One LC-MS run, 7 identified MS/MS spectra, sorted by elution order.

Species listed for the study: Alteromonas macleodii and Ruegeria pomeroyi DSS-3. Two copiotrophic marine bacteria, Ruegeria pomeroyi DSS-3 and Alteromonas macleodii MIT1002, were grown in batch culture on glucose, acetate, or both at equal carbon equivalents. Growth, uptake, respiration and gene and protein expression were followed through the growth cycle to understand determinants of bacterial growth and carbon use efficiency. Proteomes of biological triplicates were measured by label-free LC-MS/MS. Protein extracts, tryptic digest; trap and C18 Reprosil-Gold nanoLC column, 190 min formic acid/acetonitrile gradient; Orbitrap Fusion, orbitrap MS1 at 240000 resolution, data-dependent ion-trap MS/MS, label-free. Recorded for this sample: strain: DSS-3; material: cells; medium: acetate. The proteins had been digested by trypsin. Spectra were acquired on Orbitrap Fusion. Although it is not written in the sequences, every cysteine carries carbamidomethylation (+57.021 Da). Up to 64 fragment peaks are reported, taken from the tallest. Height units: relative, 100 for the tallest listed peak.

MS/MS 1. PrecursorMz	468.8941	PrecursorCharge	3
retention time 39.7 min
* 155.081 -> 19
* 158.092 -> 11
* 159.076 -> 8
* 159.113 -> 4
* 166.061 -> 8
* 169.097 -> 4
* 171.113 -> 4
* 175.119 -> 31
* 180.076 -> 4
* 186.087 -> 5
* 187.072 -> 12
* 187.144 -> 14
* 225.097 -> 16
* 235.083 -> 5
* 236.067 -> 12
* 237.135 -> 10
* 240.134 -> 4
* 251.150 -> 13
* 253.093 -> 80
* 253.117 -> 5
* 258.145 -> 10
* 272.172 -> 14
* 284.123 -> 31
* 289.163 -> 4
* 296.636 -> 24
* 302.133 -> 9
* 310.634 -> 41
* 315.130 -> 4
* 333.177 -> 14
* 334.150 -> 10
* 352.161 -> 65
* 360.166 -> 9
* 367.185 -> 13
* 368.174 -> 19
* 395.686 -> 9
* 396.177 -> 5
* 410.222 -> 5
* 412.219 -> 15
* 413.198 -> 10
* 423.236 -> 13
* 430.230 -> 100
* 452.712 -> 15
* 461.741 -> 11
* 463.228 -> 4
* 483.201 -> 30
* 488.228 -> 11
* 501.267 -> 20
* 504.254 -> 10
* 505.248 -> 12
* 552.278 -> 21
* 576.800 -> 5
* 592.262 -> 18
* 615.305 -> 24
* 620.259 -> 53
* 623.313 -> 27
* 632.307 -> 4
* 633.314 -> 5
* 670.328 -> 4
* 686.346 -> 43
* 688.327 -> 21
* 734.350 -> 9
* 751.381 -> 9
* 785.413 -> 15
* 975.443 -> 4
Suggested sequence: DHVMHVANAPGEK
ID confidence: 0.99
Marked peaks: 155.081 -> internal PG | 158.092 -> internal AN-CO | 159.076 -> internal GE-CO | 169.097 -> internal AP | 171.113 -> internal VA | 186.087 -> internal AN | 187.072 -> internal GE | 225.097 -> a2 | 235.083 -> b2-H2O | 237.135 -> internal HV | 253.093 -> b2 | 258.145 -> y2-H2O | 284.123 -> internal PGE | 310.634 -> b5^2 | 333.177 -> y3 | 334.150 -> b3-H2O | 352.161 -> b3 | 360.166 -> b6^2 | 368.174 -> internal HVM | 395.686 -> b7^2 | 412.219 -> y4-H2O | 413.198 -> y4-NH3 | 430.230 -> y4 | 452.712 -> b8^2 | 461.741 -> y9^2 | 483.201 -> b4 | 488.228 -> b9^2 | 501.267 -> y5 | 576.800 -> y11^2 | 592.262 -> a5 | 615.305 -> y6 | 620.259 -> b5 | 686.346 -> y7 | 785.413 -> y8 | 975.443 -> b9

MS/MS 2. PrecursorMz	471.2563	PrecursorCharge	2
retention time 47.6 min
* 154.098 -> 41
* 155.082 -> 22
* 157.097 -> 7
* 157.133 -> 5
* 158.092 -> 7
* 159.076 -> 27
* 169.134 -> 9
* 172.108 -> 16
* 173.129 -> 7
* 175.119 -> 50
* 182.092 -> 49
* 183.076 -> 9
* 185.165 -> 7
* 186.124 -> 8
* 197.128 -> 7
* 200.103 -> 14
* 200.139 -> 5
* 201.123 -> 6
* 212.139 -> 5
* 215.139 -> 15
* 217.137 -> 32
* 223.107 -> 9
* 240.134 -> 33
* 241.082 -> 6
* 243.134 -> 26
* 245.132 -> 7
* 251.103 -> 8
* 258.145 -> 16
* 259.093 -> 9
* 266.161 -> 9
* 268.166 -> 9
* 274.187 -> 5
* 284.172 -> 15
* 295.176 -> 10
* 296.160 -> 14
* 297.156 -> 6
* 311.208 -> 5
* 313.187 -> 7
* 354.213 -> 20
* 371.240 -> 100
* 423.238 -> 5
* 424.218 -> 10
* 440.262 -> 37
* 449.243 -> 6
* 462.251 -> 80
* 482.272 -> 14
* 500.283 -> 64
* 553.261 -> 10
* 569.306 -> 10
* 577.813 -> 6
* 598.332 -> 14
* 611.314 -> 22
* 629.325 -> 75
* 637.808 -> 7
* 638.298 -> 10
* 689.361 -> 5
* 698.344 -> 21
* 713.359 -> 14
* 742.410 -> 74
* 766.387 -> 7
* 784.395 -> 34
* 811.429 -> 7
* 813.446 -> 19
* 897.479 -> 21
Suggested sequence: QALEEPVR
ID confidence: 0.99
Marked peaks: 158.092 -> y1-NH3 | 169.134 -> internal PV-CO | 172.108 -> a2 | 175.119 -> y1 | 182.092 -> b2-H2O | 183.076 -> b2-NH3 | 197.128 -> internal PV | 200.103 -> b2 | 215.139 -> internal LE-CO | 241.082 -> internal EE-H2O | 243.134 -> internal LE | 259.093 -> internal EE | 274.187 -> y2 | 295.176 -> b3-H2O | 296.160 -> b3-NH3 | 313.187 -> b3 | 354.213 -> y3-NH3 | 371.240 -> y3 | 424.218 -> b4-H2O | 462.251 -> precursor-H2O^2 | 482.272 -> y4-H2O | 500.283 -> y4 | 553.261 -> b5-H2O | 611.314 -> y5-H2O | 629.325 -> y5 | 742.410 -> y6 | 813.446 -> y7

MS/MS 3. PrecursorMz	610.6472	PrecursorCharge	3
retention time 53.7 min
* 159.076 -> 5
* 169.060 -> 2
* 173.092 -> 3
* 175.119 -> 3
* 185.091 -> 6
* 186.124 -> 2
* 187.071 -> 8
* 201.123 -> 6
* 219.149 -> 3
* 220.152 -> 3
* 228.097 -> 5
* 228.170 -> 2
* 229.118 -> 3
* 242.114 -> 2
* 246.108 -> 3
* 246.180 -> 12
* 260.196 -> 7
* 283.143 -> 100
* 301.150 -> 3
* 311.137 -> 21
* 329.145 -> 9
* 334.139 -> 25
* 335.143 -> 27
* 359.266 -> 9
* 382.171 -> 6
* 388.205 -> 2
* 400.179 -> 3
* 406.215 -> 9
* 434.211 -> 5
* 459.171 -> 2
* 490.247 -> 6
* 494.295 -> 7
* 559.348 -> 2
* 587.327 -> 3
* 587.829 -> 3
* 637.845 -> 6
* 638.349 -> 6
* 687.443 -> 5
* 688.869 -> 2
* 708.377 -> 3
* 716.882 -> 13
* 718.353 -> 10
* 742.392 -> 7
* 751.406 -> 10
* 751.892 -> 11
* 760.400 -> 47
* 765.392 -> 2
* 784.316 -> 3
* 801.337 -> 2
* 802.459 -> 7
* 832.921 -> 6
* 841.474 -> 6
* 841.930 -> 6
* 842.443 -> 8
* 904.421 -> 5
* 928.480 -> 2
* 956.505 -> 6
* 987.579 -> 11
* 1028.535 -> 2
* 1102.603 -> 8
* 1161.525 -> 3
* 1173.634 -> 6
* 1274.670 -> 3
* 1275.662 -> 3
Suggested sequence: FYSGTTADGKDKAELVK
ID confidence: 0.99
Marked peaks: 159.076 -> internal GT | 173.092 -> internal TA | 186.124 -> internal GK | 187.071 -> internal AD | 228.097 -> internal SGT-H2O | 228.170 -> y2-H2O | 246.108 -> internal SGT | 246.180 -> y2 | 283.143 -> a2 | 301.150 -> internal DGK | 311.137 -> b2 | 359.266 -> y3 | 494.295 -> y9^2 | 559.348 -> y5 | 587.327 -> y11^2 | 587.829 -> y11^2 13C | 637.845 -> y12^2 | 638.349 -> y12^2 13C | 687.443 -> y6 | 708.377 -> y14-NH3^2 | 716.882 -> y14^2 | 751.406 -> y15-H2O^2 | 751.892 -> y15-NH3^2 | 760.400 -> y15^2 | 802.459 -> y7 | 832.921 -> y16-H2O^2 | 841.930 -> y16^2 | 987.579 -> y9 | 1102.603 -> y10 | 1173.634 -> y11 | 1274.670 -> y12

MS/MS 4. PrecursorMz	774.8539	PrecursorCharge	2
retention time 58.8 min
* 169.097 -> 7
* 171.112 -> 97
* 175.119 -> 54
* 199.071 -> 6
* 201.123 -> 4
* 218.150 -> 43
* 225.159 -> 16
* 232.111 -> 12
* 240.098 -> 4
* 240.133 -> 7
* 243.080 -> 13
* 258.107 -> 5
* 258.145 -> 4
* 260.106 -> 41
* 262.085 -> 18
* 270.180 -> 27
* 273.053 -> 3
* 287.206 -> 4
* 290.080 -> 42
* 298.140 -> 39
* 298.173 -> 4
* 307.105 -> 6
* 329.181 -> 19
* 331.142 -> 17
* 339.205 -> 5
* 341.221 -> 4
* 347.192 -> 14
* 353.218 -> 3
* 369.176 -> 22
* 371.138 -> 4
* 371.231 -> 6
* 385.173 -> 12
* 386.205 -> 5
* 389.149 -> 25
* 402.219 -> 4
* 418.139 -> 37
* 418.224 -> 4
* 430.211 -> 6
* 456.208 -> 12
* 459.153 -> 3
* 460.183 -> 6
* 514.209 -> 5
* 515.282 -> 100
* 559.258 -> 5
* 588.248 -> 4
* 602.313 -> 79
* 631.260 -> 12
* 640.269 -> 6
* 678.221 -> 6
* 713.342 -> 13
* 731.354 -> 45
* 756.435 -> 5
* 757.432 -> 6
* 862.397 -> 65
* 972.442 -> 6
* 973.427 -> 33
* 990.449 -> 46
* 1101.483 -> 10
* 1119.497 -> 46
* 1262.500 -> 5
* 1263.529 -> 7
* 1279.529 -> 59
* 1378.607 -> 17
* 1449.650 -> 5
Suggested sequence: VAVCEQMESPAEAK
ID confidence: 0.99
Marked peaks: 169.097 -> internal PA | 171.112 -> b2 | 201.123 -> y2-NH3 | 218.150 -> y2 | 232.111 -> internal VC-CO | 240.098 -> internal EQ-H2O | 258.107 -> internal EQ | 260.106 -> internal VC | 262.085 -> internal CE-CO | 270.180 -> b3 | 290.080 -> internal CE | 298.140 -> internal PAE | 329.181 -> y3-H2O | 331.142 -> internal AVC | 347.192 -> y3 | 369.176 -> internal PAEA | 371.138 -> internal VCE-H2O | 385.173 -> internal ESPA | 389.149 -> internal VCE | 402.219 -> a4 | 418.139 -> internal CEQ | 418.224 -> y4 | 430.211 -> b4 | 460.183 -> internal AVCE | 515.282 -> y5 | 559.258 -> b5 | 602.313 -> y6 | 631.260 -> y11-H2O^2 | 640.269 -> y11^2 | 713.342 -> y7-H2O | 731.354 -> y7 | 862.397 -> y8 | 972.442 -> y9-H2O | 973.427 -> y9-NH3 | 990.449 -> y9 | 1101.483 -> y10-H2O | 1119.497 -> y10 | 1262.500 -> y11-NH3 | 1279.529 -> y11 | 1378.607 -> y12

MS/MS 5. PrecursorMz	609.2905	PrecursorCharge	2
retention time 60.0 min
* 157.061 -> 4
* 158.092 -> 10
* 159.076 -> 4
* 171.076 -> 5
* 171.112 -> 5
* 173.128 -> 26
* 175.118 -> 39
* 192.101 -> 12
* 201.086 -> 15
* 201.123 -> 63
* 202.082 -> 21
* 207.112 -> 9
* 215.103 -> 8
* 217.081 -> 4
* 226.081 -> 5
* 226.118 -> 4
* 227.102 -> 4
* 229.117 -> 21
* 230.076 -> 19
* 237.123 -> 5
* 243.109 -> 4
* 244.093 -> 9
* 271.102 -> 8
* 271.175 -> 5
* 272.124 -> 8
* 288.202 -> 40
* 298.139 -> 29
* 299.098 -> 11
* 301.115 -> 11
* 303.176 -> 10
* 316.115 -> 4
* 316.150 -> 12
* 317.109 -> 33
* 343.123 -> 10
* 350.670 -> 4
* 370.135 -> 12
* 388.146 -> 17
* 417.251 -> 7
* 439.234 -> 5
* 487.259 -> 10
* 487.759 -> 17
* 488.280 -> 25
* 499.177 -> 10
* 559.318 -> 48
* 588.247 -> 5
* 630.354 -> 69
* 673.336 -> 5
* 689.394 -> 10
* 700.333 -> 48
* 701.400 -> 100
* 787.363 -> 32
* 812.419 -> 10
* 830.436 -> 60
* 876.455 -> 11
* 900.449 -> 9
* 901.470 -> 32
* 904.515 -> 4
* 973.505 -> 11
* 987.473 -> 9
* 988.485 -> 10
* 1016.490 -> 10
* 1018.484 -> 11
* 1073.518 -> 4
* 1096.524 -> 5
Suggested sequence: SGGDAEAAAAELR
ID confidence: 0.99
Marked peaks: 158.092 -> y1-NH3 | 175.118 -> y1 | 201.086 -> internal AE | 202.082 -> b3 | 230.076 -> internal GGD | 244.093 -> internal GDA | 271.175 -> y2-NH3 | 272.124 -> internal AEA | 288.202 -> y2 | 299.098 -> b4-H2O | 301.115 -> internal GGDA | 316.115 -> internal DAE | 317.109 -> b4 | 370.135 -> b5-H2O | 388.146 -> b5 | 417.251 -> y3 | 488.280 -> y4 | 499.177 -> b6-H2O | 559.318 -> y5 | 630.354 -> y6 | 701.400 -> y7 | 812.419 -> y8-H2O | 830.436 -> y8 | 901.470 -> y9 | 1016.490 -> y10 | 1073.518 -> y11
Further peaks fit a co-eluting peptide: DLSLSPGNEQR (2+, m/z 608.30): 229.117 -> b2 | 303.176 -> y2 | 316.150 -> b3 | 700.333 -> y6 | 787.363 -> y7 | 900.449 -> y8

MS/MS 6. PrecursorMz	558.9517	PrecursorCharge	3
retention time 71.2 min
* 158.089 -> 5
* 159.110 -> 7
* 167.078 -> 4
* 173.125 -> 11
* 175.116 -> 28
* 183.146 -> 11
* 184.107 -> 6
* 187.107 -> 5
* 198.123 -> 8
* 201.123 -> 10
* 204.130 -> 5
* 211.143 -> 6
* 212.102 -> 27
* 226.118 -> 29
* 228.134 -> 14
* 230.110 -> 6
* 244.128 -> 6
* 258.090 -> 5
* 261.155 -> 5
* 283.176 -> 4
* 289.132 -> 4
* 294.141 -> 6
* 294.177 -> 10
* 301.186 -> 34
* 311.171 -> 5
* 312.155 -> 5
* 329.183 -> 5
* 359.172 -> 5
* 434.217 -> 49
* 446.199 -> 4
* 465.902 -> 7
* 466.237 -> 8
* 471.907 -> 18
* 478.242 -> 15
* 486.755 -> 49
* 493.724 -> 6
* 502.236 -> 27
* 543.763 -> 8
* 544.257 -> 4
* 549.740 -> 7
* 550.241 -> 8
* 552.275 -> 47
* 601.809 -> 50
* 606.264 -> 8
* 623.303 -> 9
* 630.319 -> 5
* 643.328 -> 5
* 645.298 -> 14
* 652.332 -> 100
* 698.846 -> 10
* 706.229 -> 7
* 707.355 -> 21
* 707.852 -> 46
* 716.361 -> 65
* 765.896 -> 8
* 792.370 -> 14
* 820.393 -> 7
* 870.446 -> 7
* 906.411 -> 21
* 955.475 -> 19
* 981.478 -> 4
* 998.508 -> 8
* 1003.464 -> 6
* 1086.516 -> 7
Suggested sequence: GSVQTVMPLRGDGAMR
ID confidence: 0.99
Marked peaks: 187.107 -> internal SV | 201.123 -> internal TV | 226.118 -> b3-H2O | 228.134 -> internal VQ | 244.128 -> b3 | 289.132 -> y2-NH3 | 311.171 -> internal VQT-H2O | 329.183 -> internal VQT | 434.217 -> y4 | 478.242 -> y9-NH3^2 | 486.755 -> y9^2 | 543.763 -> y10-NH3^2 | 552.275 -> y10^2 | 601.809 -> y11^2 | 606.264 -> y6 | 643.328 -> y12-H2O^2 | 652.332 -> y12^2 | 707.355 -> y13-H2O^2 | 707.852 -> y13-NH3^2 | 716.361 -> y13^2 | 765.896 -> y14^2 | 955.475 -> y9-NH3 | 1086.516 -> y10-NH3
Further peaks fit a co-eluting peptide: LPNFSPCPGK (2+, m/z 558.78): 211.143 -> b2 | 301.186 -> y3 | 645.298 -> y6 | 792.370 -> y7 | 906.411 -> y8 | 1003.464 -> y9

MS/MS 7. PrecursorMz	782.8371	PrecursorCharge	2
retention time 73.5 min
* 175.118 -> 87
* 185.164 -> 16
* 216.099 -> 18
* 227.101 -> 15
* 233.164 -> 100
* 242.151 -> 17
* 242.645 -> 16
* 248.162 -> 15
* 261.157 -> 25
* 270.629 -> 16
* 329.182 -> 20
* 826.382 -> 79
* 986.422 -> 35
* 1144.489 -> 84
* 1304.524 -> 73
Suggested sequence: LFCGTCGTQMAYR
ID confidence: 0.90
Marked peaks: 175.118 -> y1 | 233.164 -> a2 | 261.157 -> b2 | 826.382 -> y7 | 986.422 -> y8 | 1144.489 -> y10 | 1304.524 -> y11